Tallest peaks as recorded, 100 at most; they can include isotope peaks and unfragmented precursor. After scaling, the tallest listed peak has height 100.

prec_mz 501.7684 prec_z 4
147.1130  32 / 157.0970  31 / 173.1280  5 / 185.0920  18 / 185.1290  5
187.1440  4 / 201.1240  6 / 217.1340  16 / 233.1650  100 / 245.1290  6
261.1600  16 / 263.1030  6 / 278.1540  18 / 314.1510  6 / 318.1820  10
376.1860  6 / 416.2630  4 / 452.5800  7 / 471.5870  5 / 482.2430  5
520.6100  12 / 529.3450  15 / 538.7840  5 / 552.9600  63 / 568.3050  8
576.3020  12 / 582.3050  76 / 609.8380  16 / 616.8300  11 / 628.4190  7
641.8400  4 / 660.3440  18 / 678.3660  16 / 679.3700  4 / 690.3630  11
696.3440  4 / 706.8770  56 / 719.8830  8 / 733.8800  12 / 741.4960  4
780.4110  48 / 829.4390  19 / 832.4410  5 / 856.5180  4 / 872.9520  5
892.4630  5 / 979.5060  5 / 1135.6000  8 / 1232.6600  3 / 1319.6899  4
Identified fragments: 147.11: y1 +K, 278.15: y2 +M, 482.24: y4 +GF, 696.34: y6 +DV, 892.46: y8 +PV, 609.84: y11^2+ +GLR, 678.37: y12^2+ +H, 452.58: y12^3+, 706.88: y13^2+ +G, 471.59: y13^3+, 780.41: y14^2+ +F, 520.61: y14^3+, 552.96: y15^3+ +P, 261.16: b2 +FI, 576.30: b16^3+, 233.17: a2, 157.10: internal-VG, 173.13: internal-IS-CO, 185.09: internal-SP, 201.12: internal-IS, 217.13: internal-PF-CO, 245.13: internal-PF
Candidates, best first:
- FISPFGHGLRPVDVGFMK (very strong, 99%)
Error: -0.3 ppm; Intensity explained: 64%; Bond coverage: 11 of 17; Specificity: one end was not made by the enzyme

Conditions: Taxon: Mus musculus. Enzyme: trypsin. Instrument of acquisition: Q Exactive.